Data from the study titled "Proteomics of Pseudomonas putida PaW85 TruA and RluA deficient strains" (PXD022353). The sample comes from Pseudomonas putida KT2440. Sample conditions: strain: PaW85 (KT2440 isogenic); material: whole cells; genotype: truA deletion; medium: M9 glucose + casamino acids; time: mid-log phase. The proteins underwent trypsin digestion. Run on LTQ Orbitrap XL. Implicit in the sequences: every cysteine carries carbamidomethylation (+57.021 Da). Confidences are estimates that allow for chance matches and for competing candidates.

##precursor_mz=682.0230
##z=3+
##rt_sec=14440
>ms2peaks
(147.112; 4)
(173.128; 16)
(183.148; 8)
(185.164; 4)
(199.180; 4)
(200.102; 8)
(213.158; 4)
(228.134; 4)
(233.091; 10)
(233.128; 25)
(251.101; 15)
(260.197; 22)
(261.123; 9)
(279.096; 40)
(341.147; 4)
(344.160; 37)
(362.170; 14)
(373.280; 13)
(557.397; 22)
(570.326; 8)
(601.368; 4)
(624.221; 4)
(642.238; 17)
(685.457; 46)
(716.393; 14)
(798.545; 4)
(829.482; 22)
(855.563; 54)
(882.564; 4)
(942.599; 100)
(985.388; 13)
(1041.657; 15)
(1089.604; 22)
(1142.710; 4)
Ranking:
#1 YDFSEPYTVSGIQALILK (confidence 99%)
Mods: none; Chemical formula: C96H146N20O29; Monoisotopic mass: 2043.0565 Da; Explained intensity: 78%; Cleavages seen: 12 of 17; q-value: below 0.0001; From protein: Periplasmic cystine-binding protein (fliY, Q88RA6); Position in protein: 115-132; Species: Pseudomonas putida; Precursor neutral mass: 2043.047 Da
Fragment assignments:
147.112  y1
260.197  y2
373.280  y3
557.397  y5
685.457  y6
798.545  y7
855.563  y8
942.599  y9
1041.657  y10
1142.710  y11
279.096  b2
642.238  b5
624.221  b5-H2O
985.388  b8-H2O
251.101  a2
200.102  int. QA
233.128  int. PY-CO
261.123  int. PY
344.160  int. PYT-H2O
362.170  int. PYT